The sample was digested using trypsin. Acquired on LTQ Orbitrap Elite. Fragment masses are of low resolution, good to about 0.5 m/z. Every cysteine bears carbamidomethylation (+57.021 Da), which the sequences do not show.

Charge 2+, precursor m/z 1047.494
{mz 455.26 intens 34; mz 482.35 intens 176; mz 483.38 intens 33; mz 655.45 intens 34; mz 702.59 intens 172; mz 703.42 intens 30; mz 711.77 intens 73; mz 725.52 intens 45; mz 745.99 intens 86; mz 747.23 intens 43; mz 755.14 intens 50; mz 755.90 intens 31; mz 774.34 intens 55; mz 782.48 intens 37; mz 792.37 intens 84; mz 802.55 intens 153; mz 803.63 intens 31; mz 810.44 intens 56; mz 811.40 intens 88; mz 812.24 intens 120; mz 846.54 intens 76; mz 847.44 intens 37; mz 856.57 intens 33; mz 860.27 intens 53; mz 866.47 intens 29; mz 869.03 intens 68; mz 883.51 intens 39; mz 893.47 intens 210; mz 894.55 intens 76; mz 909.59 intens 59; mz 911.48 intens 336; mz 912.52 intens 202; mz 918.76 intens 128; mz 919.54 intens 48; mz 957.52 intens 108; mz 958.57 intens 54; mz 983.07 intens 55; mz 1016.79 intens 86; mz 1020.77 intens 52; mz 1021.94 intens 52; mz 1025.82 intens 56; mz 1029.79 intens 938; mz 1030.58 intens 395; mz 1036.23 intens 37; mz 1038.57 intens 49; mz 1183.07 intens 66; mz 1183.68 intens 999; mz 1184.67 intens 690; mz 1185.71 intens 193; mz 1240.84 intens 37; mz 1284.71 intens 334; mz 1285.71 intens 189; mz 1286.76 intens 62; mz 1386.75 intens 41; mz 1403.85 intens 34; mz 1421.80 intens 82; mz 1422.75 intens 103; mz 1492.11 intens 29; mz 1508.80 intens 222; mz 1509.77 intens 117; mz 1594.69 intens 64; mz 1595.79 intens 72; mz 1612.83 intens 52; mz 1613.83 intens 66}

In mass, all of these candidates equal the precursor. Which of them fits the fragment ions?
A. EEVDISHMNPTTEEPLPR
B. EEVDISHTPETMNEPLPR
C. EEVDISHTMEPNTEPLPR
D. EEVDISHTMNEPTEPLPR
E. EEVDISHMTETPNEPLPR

The answer is B.

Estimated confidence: confident
Ions assigned: 455.26 b4-H2O, 482.35 y4, 483.38 y4 isotope, 655.45 b6-H2O, 702.59 y12-H2O^2+, 725.52 y6, 745.99 y13-H2O^2+, 755.14 y13^2+, 782.48 a7, 792.37 b7-H2O, 802.55 y14-H2O^2+, 810.44 b7, 811.40 y14^2+, 856.57 y7, 869.03 y15^2+, 883.51 a8, 893.47 b8-H2O, 894.55 b8-H2O isotope, 911.48 b8, 912.52 b8 isotope, 918.76 y16^2+, 957.52 y8, 958.57 y8 isotope, 983.07 y17^2+, 1038.57 precursor-H2O^2+, 1183.68 y10, 1184.67 y10 isotope, 1284.71 y11, 1285.71 y11 isotope, 1403.85 y12-H2O, 1421.80 y12, 1508.80 y13, 1509.77 y13 isotope, 1594.69 b14-H2O, 1595.79 b14-NH3, 1612.83 b14